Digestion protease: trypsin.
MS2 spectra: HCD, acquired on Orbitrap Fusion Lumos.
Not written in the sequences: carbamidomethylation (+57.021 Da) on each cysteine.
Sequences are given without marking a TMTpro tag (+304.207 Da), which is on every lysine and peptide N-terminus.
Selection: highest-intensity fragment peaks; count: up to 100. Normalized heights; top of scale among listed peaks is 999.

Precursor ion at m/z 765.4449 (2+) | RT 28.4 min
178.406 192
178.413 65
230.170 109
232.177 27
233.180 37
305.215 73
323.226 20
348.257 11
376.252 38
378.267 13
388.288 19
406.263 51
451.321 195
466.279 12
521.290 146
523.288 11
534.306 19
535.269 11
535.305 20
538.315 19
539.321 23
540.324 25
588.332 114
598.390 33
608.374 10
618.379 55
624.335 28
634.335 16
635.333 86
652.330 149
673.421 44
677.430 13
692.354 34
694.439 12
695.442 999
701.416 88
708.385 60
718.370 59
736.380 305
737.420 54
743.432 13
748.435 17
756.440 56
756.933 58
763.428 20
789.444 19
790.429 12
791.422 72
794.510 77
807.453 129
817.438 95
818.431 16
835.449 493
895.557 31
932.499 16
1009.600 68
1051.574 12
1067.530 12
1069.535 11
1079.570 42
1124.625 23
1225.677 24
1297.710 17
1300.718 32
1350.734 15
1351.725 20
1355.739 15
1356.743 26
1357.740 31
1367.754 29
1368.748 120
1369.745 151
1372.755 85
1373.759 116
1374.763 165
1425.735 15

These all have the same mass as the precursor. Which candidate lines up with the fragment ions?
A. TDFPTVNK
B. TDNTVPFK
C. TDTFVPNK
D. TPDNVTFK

Choice B (TDNTVPFK). For the b and y ions, the match counts are 6 for A, 14 for B, 6 for C and 6 for D.

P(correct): 0.99
Peak identities: intact tag (305.215), a1 (378.267), b1 (406.263), y1 (451.321), b2 (521.290), y2 (598.390), b3 (635.333), y3-H2O (677.430), y3 (695.442), a4 (708.385), b4-H2O (718.370), b4 (736.380), p-H2O++ (756.440), p-NH3++ (756.933), y4 (794.510), a5 (807.453), b5-H2O (817.438), b5 (835.449), y5 (895.557), b6 (932.499), y6 (1009.600), a7 (1051.574), b7 (1079.570), y7 (1124.625)